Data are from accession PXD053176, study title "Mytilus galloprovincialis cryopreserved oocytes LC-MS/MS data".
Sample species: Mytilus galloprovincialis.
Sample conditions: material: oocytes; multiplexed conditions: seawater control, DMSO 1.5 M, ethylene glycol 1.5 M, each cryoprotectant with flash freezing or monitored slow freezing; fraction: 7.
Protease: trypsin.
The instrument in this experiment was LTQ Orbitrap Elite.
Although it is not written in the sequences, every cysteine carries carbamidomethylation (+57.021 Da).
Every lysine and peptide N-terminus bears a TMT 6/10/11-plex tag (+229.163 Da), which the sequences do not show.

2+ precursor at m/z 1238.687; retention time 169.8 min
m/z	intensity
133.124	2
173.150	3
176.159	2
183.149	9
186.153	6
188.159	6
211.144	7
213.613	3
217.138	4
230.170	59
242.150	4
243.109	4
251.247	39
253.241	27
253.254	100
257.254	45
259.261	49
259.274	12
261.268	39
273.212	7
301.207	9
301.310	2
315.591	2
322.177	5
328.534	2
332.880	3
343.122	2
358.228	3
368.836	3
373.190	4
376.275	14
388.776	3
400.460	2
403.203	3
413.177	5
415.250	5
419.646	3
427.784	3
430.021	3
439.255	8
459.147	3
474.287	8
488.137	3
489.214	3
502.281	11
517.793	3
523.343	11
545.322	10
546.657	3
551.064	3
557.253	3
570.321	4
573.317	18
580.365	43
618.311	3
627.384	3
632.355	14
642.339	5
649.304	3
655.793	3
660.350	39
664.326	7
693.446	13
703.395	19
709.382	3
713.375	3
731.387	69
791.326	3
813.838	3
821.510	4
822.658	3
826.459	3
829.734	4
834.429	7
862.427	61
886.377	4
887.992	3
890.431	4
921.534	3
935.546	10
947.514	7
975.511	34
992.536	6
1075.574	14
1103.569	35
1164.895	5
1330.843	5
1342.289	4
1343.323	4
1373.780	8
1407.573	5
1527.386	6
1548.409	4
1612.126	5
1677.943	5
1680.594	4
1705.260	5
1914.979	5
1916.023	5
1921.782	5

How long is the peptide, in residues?
Peptide length = 20 residues.

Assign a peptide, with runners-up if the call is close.
AGGSASAMLQPLLDNQIGFK
Est. probability: 0.99

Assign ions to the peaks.
- 230.170: tag ion
- 273.212: a1
- 301.207: b1
- 358.228: b2
- 373.190: internal-MLQ
- 376.275: y1
- 403.203: internal-SAML
- 415.250: b3
- 439.255: internal-PLLD
- 474.287: a4
- 502.281: b4
- 523.343: y2
- 545.322: a5
- 573.317: b5
- 580.365: y3
- 632.355: a6
- 642.339: b6-H2O
- 660.350: b6
- 693.446: y4
- 703.395: a7
- 713.375: b7-H2O
- 731.387: b7
- 821.510: y5
- 834.429: a8
- 862.427: b8
- 935.546: y6
- 947.514: a9
- 975.511: b9
- 1075.574: a10
- 1103.569: b10

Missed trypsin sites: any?
No, none.

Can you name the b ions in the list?
b1, b2, b3, b4, b5, b6, b7, b8, b9 and b10.

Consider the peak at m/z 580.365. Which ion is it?
m/z: 580.365 | Ion: y3 | Description: the last 3 residues (GFK), charge 1+